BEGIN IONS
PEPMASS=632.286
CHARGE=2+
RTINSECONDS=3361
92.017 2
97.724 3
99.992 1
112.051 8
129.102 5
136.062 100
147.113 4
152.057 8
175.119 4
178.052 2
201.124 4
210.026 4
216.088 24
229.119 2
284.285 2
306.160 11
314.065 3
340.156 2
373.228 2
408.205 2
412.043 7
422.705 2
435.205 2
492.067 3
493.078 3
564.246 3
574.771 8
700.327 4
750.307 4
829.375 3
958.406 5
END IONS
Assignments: 175.119: y1+, 201.124: a2+, 229.119: b2+, 306.160: y2+, 340.156: b3-H2O+, 435.205: y3+, 564.246: y4+, 574.771: y9++, 700.327: b6+, 750.307: y6+, 829.375: b7+, 958.406: b8+
Candidates, best first:
#1 DIERADEEMR: almost certain
Modified residues: none; Chemical formula: C49H82N16O21S; Calculated mass: 1262.5561 Da; Explained intensity: 22%; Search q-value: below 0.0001; Source protein: Urocanate hydratase (hutU, Q931G1); Position in protein: 364-373

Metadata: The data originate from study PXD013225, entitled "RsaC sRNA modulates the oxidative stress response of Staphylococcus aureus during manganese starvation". The sample originates from Staphylococcus aureus. Sample details: material: cytoplasmic proteins; method: label-free nanoLC-MS/MS. The peptides come from proteins digested with trypsin.